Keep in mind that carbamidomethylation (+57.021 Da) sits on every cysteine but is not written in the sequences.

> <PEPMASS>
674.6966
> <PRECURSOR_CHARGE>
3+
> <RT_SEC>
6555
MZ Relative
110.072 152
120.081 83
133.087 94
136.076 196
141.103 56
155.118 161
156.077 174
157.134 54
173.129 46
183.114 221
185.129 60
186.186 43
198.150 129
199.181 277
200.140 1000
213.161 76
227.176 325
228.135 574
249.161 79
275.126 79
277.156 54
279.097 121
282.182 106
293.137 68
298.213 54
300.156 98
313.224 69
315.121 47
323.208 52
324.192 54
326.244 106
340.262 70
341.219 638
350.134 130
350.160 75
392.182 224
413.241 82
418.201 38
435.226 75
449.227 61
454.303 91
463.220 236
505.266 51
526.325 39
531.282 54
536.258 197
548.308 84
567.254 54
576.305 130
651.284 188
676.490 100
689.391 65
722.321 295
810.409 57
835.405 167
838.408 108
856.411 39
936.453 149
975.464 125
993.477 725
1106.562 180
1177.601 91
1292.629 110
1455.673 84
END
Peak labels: {"imm(H)": 110.072, "imm(Y)": 136.076, "y1": 156.077, "int(AI-CO)": 157.134, "int(AI)": 185.129, "int(LL-CO)": 199.181, "a2": 200.140, "int(LL)": 227.176, "b2": 228.135, "int(LY-CO)": 249.161, "y2-H2O": 275.126, "int(LY)": 277.156, "int(YD)": 279.097, "y2": 293.137, "int(DAI)": 300.156, "a3": 313.224, "b3-H2O": 323.208, "b3-NH3": 324.192, "int(LLI)": 340.262, "b3": 341.219, "int(YDA)": 350.134, "y3": 350.160, "int(LYD)": 392.182, "y8++": 418.201, "y4": 449.227, "b4": 454.303, "int(LYDA)": 463.220, "int(ILYD)": 505.266, "y5": 536.258, "y6": 651.284, "y7": 722.321, "y8": 835.405, "y9": 936.453, "y10-H2O": 975.464, "y10": 993.477, "y11": 1106.562, "y12": 1177.601, "y13": 1292.629, "y14": 1455.673}
Call: NLLILYDAIGTLADSVGHH (0.99)
Modifications: none | Monoisotopic mass: 2021.0582 Da | Order not fixed by the main ion series: N1-L2

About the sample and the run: Source species: Homo sapiens. Sample details: material: cultured cells; method: SILAC triplex (light, medium, heavy), Q Exactive HCD DDA; mixed cell types: embryonic stem cells, embryonic stem cell-derived MSC, bone marrow-derived MSC; extract: chromatin-bound protein fraction; fraction: 4. Method used for fragmentation: HCD.